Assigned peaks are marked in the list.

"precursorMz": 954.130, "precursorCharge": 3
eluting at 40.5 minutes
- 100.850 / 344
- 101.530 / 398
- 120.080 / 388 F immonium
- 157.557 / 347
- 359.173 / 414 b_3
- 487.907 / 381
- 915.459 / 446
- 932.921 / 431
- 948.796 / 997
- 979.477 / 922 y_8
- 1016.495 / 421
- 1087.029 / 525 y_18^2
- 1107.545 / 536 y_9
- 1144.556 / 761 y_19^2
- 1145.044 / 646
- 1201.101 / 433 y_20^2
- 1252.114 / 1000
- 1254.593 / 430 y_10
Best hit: NPFTLDSKEPDFSKFQDFINSEVR
Reliability: 90%
Mods: none | Formula: C129H190N32O42 | Explained intensity: 45% | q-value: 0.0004 | Protein match: Pyruvate:ferredoxin oxidoreductase (nifJ, A0A4P9C5U9) | Residues: 1117-1140 | Protein's organism: Eubacterium maltosivorans | Measured neutral mass: 2859.368 Da

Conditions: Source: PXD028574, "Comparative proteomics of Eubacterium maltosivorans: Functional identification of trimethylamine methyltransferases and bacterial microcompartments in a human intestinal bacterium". The specimen is from Eubacterium maltosivorans. The sample: material: cells; medium: basal medium with 2.5 g/L peptone and 2.5 g/L yeast extract; treatment: betaine; dose: 20 mM; time: late exponential phase. The sample was digested using trypsin. Mass spectrometer Orbitrap Exploris 480, fragmentation HCD.